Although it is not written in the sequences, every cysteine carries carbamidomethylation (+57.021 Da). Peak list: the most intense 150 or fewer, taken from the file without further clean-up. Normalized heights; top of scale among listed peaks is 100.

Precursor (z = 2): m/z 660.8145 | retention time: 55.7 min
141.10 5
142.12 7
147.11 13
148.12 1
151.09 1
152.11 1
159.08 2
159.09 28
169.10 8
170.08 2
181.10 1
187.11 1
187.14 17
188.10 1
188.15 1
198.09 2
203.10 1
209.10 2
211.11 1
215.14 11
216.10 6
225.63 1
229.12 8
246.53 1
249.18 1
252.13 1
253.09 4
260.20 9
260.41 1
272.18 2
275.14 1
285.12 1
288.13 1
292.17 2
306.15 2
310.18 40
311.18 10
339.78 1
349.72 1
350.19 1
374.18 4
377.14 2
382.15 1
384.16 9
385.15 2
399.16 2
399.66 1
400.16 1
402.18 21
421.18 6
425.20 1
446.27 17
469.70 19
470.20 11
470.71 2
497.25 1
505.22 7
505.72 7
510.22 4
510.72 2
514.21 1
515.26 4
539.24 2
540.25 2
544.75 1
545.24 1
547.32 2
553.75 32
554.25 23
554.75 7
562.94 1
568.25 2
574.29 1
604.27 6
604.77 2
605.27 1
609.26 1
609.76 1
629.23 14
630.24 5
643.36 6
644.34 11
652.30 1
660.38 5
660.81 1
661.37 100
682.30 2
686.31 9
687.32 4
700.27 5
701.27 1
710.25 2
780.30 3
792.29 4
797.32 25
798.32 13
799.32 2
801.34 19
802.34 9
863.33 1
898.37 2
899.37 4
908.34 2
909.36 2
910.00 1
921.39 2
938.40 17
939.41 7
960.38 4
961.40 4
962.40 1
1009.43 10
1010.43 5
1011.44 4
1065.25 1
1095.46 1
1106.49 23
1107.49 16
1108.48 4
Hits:
1) ITPAHDFNDYK (near certain)
Modifications: none
Chemical formula: C60H85N15O19
Theoretical neutral mass: 1319.6146 Da
Bonds covered: 10 of 10
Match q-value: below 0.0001
Protein: Valine--tRNA ligase (valS, Q6MQK8)
Precursor neutral mass: 1319.614 Da
Explained peaks: internal-PA-CO = 141.10, y1 = 147.11, y1 13C = 148.12, internal-PA = 169.10, a2 = 187.14, a2 13C = 188.15, internal-AH = 209.10, b2 = 215.14, internal-HD = 253.09, y2-H2O = 292.17, internal-PAH = 306.15, y2 = 310.18, y2 13C = 311.18, internal-DFN = 377.14, internal-HDF = 400.16, internal-PAHD = 421.18, y3 = 425.20, y7^2+ = 469.70, y7^2+ 13C = 470.20, y7^2+ 13C2 = 470.71, y8^2+ = 505.22, y8^2+ 13C = 505.72, internal-HDFN = 514.21, y4 = 539.24, y9-H2O^2+ = 544.75, y9-NH3^2+ = 545.24, y9^2+ = 553.75, y9^2+ 13C = 554.25, y9^2+ 13C2 = 554.75, internal-PAHDF = 568.25, y10^2+ = 604.27, y10^2+ 13C = 604.77, parent-NH3^2+ = 652.30, parent^2+ = 660.81, internal-PAHDFN = 682.30, y5 = 686.31, y5 13C = 687.32, y6 = 801.34, y6 13C = 802.34, y7 = 938.40, y7 13C = 939.41, y8 = 1009.43, y8 13C = 1010.43, y9 = 1106.49, y9 13C = 1107.49

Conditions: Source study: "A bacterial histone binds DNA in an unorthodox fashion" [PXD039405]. Sample conditions: organism: Bdellovibrio bacteriovorus; material: cells; extract: whole cell extract; method: Q Exactive, HCD, 120 min gradient. Proteolysis was carried out with trypsin. Fragmentation type: HCD.